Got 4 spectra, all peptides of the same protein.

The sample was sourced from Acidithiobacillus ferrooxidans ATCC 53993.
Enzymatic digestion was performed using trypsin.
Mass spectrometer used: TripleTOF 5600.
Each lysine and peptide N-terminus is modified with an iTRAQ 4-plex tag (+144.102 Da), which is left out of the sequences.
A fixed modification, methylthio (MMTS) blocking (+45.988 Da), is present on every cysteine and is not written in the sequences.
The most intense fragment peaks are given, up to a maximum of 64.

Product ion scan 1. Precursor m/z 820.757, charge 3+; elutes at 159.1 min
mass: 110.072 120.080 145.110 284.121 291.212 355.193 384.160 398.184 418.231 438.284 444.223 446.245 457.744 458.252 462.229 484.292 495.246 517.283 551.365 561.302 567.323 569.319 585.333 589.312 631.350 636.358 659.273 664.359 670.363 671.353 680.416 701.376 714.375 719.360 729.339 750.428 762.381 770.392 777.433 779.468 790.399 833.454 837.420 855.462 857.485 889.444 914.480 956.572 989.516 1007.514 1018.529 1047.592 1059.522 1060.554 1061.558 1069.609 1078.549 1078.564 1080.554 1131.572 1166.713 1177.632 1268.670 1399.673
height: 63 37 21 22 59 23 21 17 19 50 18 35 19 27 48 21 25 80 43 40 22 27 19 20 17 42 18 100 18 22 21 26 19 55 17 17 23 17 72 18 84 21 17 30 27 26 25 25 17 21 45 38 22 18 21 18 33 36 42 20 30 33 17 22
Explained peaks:
* 664.36 = b5
* 517.28 = b4
* 777.43 = b6
* 110.07 = H immonium
* 291.21 = y1
* 438.28 = y2
* 1080.55 = y8
* 636.36 = a5
* 120.08 = F immonium
* 446.25 = b3
* 855.46 = y6
* 569.32 = y3
* 914.48 = b7
* 1399.67 = y11
* 1061.56 = b8
* 457.74 = b7++
* 670.36 = y4
* 837.42 = y6-H2O
Best hit: LGMAFIHFMTSPQGQTMFK
Probability correct: 99%

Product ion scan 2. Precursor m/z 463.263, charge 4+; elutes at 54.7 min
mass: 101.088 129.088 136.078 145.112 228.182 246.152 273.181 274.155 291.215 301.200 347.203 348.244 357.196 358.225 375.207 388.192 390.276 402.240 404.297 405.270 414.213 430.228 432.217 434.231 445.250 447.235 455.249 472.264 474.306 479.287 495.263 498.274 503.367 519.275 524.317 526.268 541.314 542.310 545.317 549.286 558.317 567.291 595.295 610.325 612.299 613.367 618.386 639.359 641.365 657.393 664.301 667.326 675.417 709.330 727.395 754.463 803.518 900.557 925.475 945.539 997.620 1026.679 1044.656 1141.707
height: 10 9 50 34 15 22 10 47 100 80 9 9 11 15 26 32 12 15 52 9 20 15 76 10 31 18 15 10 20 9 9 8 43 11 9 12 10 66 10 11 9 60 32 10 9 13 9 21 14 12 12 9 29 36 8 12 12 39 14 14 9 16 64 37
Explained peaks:
* 291.22 = y1
* 432.22 = b3
* 1044.66 = y7
* 567.29 = a4
* 404.30 = y2
* 136.08 = Y immonium
* 274.16 = b1
* 503.37 = y3
* 1141.71 = y8
* 709.33 = b5
* 595.30 = b4
* 445.25 = internal KGD
* 675.42 = y5
* 375.21 = b2
* 639.36 = internal PPKGD
* 414.21 = b3-H2O
* 474.31 = y6++
* 657.39 = y5-H2O
* 754.46 = internal PKGDVL
* 347.20 = a2
* 618.39 = y4
Best hit: ETGYNPPKGDVLK
Probability correct: 99%

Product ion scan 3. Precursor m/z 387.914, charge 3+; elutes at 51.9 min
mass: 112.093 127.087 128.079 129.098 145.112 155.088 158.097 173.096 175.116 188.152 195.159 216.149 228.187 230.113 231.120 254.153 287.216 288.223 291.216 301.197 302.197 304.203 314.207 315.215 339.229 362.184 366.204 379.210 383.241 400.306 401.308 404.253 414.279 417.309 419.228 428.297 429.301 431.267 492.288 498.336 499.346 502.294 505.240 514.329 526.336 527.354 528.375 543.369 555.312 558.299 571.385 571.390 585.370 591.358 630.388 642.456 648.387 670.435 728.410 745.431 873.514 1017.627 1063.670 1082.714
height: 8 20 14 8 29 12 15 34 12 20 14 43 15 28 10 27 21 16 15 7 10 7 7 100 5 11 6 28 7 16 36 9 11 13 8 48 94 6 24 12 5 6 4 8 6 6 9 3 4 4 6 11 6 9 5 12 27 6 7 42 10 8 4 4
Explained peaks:
* 745.43 = y7
* 379.21 = y3
* 648.39 = y6
* 492.29 = y4
* 417.31 = b1
* 175.12 = y1
* 362.18 = y3-NH3
* 591.36 = y5
* 728.41 = y7-NH3
* 571.39 = b3
Best hit: KPGVIFGR
Probability correct: 99%

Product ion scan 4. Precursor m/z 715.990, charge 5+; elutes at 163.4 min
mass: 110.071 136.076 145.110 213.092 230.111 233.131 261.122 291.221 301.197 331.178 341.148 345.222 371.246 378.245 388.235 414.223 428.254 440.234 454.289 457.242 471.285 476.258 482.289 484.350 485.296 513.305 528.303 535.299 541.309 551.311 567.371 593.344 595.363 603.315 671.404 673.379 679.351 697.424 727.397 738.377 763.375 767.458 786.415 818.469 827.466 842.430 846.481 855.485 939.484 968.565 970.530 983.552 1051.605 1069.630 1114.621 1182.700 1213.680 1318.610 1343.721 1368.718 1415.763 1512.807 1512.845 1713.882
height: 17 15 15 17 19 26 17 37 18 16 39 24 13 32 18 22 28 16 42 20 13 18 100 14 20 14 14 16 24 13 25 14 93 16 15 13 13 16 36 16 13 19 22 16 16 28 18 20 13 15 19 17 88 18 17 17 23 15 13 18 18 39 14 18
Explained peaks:
* 482.29 = b3
* 595.36 = b4
* 1051.61 = b8-H2O
* 454.29 = a3
* 1512.81 = y10
* 341.15 = internal PDQ
* 291.22 = y1
* 727.40 = y4
* 378.25 = y2
* 842.43 = y5
* 428.25 = b6++
* 233.13 = internal PY-CO
* 567.37 = a4
* 345.22 = b2
* 541.31 = y3
* 1213.68 = y7
* 855.49 = b6
* 1069.63 = b8
* 388.24 = internal KD
* 1713.88 = y12
* 1415.76 = y9
* 1182.70 = b9
* 1114.62 = y6
* 261.12 = internal PY
* 110.07 = H immonium
* 818.47 = b13++
* 136.08 = Y immonium
* 671.40 = internal PAMVK
* 968.57 = b7
* 145.11 = intact tag
* 673.38 = internal VKDW
Best hit: SLHLPYITLPDQINLSNPAMVKDWYSK
Probability correct: 99%

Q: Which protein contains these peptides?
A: ABC transporter substrate-binding protein (DN052_00915, A0A2W1K4U5).

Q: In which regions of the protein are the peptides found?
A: KPGVIFGR (140-147), SLHLPYITLPDQINLSNPAMVKDWYSK (216-242), LGMAFIHFMTSPQGQTMFK (276-294), ETGYNPPKGDVLK (295-307).

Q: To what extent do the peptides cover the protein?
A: The covered part amounts to 67 of 307 residues (22%).